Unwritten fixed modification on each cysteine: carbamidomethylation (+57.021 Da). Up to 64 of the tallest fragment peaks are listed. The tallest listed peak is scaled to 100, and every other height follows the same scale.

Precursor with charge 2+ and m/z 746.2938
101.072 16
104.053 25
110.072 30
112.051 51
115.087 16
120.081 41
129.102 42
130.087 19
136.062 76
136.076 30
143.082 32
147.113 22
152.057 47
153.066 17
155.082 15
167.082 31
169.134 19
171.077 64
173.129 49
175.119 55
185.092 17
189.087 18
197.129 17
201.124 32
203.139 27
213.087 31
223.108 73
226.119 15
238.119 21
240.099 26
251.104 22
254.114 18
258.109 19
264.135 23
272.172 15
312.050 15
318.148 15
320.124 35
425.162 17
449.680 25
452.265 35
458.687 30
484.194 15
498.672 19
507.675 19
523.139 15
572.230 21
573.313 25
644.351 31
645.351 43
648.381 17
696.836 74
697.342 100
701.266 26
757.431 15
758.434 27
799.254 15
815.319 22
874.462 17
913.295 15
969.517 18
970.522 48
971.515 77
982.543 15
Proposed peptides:
  S(+79.97)HM(+15.99)AFENTSTSIA, probability 90%
PTMs: phosphorylation on S1 and oxidation on M3; Error: -1.2 ppm; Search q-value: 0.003; Source protein: UTP--glucose-1-phosphate uridylyltransferase (NCU02797, Q7SEL5); Termini: one end was not made by the enzyme
Peaks accounted for:
120.081 F immonium
110.072 H immonium
458.687 b(8)-H3PO4 2+
203.139 y(2)
104.053 M immonium
815.319 b(7)-H3PO4
572.230 b(5)-H3PO4
498.672 b(8)-H2O 2+
507.675 b(8) 2+
425.162 b(4)-H3PO4
913.295 b(7)
799.254 b(6)
523.139 b(4)

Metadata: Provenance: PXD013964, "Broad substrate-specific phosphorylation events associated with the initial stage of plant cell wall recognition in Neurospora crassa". In terms of species, the sample is from Neurospora crassa. Digestion was done with trypsin. The mass spectrometer was Q Exactive.